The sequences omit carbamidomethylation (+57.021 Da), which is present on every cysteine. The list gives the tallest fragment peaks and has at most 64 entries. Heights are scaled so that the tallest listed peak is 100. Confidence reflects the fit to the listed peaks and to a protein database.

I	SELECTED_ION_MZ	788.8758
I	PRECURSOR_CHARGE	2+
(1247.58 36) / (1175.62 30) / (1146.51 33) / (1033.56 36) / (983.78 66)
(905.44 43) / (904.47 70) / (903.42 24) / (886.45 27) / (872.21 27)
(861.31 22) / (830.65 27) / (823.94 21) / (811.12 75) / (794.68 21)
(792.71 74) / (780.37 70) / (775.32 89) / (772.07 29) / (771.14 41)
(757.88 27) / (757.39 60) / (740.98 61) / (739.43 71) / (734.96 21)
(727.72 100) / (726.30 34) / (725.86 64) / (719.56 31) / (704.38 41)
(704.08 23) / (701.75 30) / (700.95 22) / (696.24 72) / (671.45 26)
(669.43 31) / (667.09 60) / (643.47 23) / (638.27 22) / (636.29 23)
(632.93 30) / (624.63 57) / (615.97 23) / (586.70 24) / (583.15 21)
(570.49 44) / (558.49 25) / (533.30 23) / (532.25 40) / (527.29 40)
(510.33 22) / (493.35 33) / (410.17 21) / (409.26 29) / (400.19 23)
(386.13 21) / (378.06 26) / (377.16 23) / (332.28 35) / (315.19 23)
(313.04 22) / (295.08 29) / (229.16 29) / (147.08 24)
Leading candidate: NGGTTLEEAGDSINAK (confidence 0.99)
PTMs: none
Theoretical neutral mass: 1575.7376 Da
Matched intensity: 27%
Bonds covered: 10 of 15
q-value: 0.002
Species: Trichodesmium erythraeum
Specificity: one end was not made by the enzyme
Stretches of unproven order: N1-G3, G10-D11, S12-I13, N14-A15
Matched peaks:
147.08: y1
332.28: y3
532.25: y5
704.38: y7
775.32: y8
904.47: y9
1033.56: y10
1146.51: y11
1247.58: y12
624.63: y12^2+
229.16: b3
315.19: y3-NH3
886.45: y9-H2O
313.04: b4-NH3
527.29: b6-NH3
905.44: y9 M+1

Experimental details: Organism of origin: Trichodesmium erythraeum IMS101. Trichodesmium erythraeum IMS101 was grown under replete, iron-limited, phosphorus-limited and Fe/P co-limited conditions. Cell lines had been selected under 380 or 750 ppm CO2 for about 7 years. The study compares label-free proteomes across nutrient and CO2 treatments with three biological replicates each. The sample: strain: IMS101. The digest was prepared with trypsin. Instrument of acquisition: Orbitrap Fusion. MS2 resolution: low (0.5 m/z tolerance).